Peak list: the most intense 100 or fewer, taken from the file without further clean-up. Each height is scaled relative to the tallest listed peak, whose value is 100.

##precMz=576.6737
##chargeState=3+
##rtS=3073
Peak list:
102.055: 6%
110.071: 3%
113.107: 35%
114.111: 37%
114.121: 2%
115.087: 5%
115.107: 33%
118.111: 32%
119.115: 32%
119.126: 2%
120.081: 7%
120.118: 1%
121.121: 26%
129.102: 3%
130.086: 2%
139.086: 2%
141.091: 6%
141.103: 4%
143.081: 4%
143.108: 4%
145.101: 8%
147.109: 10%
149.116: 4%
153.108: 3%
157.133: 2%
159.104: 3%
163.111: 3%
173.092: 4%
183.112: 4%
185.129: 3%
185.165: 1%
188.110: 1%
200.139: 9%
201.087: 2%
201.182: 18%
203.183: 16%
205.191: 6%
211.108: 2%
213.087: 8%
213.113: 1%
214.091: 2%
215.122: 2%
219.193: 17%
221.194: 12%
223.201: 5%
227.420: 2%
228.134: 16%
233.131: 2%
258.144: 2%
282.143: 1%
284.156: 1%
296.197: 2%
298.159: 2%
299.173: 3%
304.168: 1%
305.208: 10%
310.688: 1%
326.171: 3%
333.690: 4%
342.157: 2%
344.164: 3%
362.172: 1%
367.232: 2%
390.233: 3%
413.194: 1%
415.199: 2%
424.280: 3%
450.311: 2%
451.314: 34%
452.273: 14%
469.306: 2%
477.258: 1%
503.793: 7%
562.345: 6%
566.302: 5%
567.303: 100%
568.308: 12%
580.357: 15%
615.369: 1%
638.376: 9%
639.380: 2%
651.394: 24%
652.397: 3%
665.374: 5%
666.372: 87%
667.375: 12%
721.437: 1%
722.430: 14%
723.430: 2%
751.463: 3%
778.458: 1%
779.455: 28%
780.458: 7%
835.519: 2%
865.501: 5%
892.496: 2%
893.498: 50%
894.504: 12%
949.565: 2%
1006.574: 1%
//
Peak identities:
ion	m/z
y1 +K[iTRAQ8plex]	451.314
y2 +E	580.357
y3 +A	651.394
y4 +A	722.430
y5 +L	835.519
b1 +[iTRAQ8plex]-F	452.273
b2 +D	567.303
b3 +V	666.372
b4 +I	779.455
b5 +N	893.498
b6 +L	1006.574
y2-18	562.345
a1	424.280
a3	638.376
a4	751.463
a5	865.501
int. AA-28	115.087
int. AA	143.081
int. LA-28	157.133
int. AE-28	173.092
int. LA	185.129
int. IN-28	200.139
int. AE	201.087
int. IN	228.134
imm. E	102.055
cleaved tag	305.208
tag reporter	113.107
tag reporter	114.111
tag reporter	114.121
tag reporter	115.107
tag reporter	118.111
tag reporter	119.115
tag reporter	120.118
tag reporter	121.121
b2 13C	568.308
a3 13C	639.380
y3 13C	652.397
b3 13C	667.375
y4 13C	723.430
b4 13C	780.458
b5 13C	894.504
Likeliest peptide: [iTRAQ8plex]-FDVINLAAEK[iTRAQ8plex] - 99%
Modified residues: an iTRAQ 8-plex tag on the N-terminus and an iTRAQ 8-plex tag on K10 | Precursor error: -5.0 ppm | Intensity explained: 75% | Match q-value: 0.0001 | Measured neutral mass: 1726.999 Da | Order not fixed by the main ion series: none

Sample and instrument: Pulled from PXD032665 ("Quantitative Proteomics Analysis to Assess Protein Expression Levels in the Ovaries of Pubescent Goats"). The sample originates from Capra hircus. Sample details: strain: Anhui white goat; material: ovary; itraq mix: prepubertal and pubertal ovaries. Proteins were digested with trypsin. Acquisition instrument: Q Exactive HF.